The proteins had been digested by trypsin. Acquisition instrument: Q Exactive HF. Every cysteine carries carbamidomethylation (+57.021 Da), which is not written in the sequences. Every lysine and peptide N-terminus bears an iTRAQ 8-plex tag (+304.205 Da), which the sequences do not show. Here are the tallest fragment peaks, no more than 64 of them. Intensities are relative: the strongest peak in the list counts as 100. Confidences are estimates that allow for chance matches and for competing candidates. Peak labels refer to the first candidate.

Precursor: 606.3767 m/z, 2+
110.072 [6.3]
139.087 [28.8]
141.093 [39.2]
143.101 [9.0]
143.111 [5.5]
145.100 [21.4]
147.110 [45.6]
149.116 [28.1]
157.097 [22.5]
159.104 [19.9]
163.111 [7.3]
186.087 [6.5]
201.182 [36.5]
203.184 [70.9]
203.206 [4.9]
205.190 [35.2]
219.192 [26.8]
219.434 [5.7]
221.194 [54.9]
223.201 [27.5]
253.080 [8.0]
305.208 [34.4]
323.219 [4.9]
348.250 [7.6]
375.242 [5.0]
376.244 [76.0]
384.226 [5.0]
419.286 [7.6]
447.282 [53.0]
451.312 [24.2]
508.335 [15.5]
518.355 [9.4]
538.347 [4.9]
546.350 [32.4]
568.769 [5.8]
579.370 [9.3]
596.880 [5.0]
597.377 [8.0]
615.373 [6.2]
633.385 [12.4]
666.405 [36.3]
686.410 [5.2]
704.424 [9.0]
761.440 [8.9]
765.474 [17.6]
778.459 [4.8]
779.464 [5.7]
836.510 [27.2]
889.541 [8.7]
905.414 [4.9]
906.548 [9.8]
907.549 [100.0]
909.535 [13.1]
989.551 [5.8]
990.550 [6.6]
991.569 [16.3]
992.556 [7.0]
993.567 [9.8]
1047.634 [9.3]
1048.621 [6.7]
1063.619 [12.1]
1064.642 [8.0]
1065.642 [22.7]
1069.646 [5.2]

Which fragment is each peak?
cleaved tag 305.208
a1 348.250
b1 376.244
a2 419.286
b2 447.282
y1 451.312
y2 508.335
a3 518.355
b3 546.350
y3 579.370
precursor-H2O^2 597.377
b4-H2O 615.373
b4 633.385
y4 666.405
b5-H2O 686.410
b5 704.424
b6 761.440
y5 765.474
y6 836.510

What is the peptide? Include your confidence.
AAVSAGK (very strong, 99%)

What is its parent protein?
Chitotriosidase-1 (C7M84_015748, A0A3R7NEY4), residues 169 to 175; number of other genes with the same peptide: 9.

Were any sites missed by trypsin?
None present.

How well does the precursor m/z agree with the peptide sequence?
Using the theoretical m/z of 606.3820, one obtains an error of -8.8 ppm.